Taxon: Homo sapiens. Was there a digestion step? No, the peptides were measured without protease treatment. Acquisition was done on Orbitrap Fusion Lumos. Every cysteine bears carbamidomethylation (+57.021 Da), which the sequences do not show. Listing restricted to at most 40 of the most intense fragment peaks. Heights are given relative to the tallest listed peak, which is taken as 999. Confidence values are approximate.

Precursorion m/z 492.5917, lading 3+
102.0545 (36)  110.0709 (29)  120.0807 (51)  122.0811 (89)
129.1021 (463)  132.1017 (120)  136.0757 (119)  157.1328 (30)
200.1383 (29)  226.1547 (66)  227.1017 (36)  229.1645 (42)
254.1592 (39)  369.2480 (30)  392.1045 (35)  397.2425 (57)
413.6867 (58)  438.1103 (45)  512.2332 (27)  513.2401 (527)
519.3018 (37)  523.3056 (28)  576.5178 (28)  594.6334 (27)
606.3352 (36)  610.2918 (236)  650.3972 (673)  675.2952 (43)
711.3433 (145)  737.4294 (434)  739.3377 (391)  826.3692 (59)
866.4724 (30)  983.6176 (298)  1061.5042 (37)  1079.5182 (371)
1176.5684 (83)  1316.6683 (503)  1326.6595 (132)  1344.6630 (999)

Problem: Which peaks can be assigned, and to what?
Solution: [(102.05, "Imm-E"), (132.10, "y1"), (227.10, "int(PE)"), (254.16, "int(PR)"), (397.24, "y4"), (413.69, "b8^2"), (513.24, "b5"), (519.30, "int(PRPPA)"), (610.29, "b6"), (650.40, "y6"), (711.34, "a7"), (737.43, "y7"), (739.34, "b7"), (826.37, "b8"), (866.47, "y8"), (1061.50, "b10-18"), (1079.52, "b10"), (1176.57, "b11"), (1316.67, "a13"), (1326.66, "b13-18"), (1344.66, "b13")]

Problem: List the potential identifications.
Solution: SPRGDPESPRPPAL
ID confidence: very high, 99%
Also possible: none in contention

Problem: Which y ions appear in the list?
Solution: y1, y4, y6, y7 and y8.

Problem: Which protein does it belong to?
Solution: HCLS1-associated protein X-1 (HAX1, O00165), residues 248 to 261.

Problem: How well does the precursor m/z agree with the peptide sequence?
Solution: Taking 492.5916 as the calculated m/z, the error equals +0.3 ppm.

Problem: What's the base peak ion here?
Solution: The peak at m/z 1344.6630 is assigned to b13, which represents the first 13 residues (SPRGDPESPRPPA), charge 1+.